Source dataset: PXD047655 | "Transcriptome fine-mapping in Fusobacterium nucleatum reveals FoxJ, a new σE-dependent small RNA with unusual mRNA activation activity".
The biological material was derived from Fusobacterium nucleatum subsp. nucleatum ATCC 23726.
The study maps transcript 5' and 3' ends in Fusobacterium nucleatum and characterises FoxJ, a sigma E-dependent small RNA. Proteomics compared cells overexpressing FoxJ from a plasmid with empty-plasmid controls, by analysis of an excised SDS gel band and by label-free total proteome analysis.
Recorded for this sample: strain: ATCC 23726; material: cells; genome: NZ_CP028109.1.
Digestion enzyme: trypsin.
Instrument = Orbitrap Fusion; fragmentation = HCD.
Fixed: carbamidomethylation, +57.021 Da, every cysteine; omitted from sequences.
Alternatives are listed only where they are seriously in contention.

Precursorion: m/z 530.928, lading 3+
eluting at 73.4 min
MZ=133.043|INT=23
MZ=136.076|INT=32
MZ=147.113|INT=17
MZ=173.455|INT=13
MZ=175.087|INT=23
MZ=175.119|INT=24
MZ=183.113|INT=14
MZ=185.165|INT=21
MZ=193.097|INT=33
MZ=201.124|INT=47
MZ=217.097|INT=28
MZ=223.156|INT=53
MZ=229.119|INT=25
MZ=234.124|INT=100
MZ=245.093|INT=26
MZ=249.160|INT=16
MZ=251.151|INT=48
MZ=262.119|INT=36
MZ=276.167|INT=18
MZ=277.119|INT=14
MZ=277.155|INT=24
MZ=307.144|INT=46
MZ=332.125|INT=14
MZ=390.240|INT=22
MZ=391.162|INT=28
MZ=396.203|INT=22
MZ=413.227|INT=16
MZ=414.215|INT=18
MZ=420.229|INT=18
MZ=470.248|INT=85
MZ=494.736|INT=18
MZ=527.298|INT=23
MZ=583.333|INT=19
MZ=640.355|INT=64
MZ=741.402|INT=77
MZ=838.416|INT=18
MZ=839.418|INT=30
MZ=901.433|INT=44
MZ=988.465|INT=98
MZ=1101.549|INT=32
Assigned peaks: 133.043 -> imm. C(cam), 175.119 -> y1, 183.113 -> internal LS-H2O, 201.124 -> internal LS, 229.119 -> internal EV, 234.124 -> a2, 245.093 -> b2-NH3, 262.119 -> b2, 276.167 -> y2, 277.119 -> internal FE, 391.162 -> b3, 396.203 -> y3-NH3, 413.227 -> y3, 470.248 -> y4, 494.736 -> y9^2, 583.333 -> y5, 640.355 -> y6, 741.402 -> y7, 901.433 -> y8, 988.465 -> y9, 1101.549 -> y10
Peptide matches:
1. NFEVLSCTGIGHTR | 99%
Modifications: only the fixed ones; Monoisotopic mass: 1589.7620 Da; Explained intensity: 62%; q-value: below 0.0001; Taxon: Fusobacterium nucleatum; Stretches of unproven order: N1-F2